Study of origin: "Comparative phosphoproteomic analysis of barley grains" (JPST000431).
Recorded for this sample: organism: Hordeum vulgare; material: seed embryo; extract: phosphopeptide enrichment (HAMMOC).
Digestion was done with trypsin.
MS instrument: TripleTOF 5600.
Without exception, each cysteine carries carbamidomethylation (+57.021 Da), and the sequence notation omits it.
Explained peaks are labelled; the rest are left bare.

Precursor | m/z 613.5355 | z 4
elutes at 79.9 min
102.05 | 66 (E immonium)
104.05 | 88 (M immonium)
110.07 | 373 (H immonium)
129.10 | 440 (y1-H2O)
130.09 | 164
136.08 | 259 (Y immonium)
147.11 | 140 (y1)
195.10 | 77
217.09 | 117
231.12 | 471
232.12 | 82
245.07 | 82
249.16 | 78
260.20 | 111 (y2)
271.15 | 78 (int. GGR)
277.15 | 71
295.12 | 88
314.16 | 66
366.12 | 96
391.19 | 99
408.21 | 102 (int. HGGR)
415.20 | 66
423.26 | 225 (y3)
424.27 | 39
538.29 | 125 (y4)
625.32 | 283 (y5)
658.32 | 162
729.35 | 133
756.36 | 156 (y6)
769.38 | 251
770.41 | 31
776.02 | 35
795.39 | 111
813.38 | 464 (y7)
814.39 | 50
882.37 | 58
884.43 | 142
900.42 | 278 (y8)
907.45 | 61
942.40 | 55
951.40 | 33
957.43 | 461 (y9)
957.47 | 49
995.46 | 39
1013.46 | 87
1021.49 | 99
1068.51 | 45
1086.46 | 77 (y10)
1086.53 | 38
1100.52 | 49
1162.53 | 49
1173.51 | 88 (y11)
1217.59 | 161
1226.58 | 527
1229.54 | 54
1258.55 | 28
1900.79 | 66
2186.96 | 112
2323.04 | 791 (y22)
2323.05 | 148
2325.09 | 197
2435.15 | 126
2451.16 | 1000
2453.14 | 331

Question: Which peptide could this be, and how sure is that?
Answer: KHGGRPESGKDESEGSGMSDYLK
Estimated probability: 99%
Next best: none close

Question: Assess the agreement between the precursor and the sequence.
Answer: m/z calculated: 613.5356. Resulting error: -0.1 ppm.

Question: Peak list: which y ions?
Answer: y1, y2, y3, y4, y5, y6, y7, y8, y9, y10, y11 and y22.

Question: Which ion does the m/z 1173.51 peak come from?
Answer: m/z 1173.51: y11, the last 11 residues (SEGSGMSDYLK), charge 1+.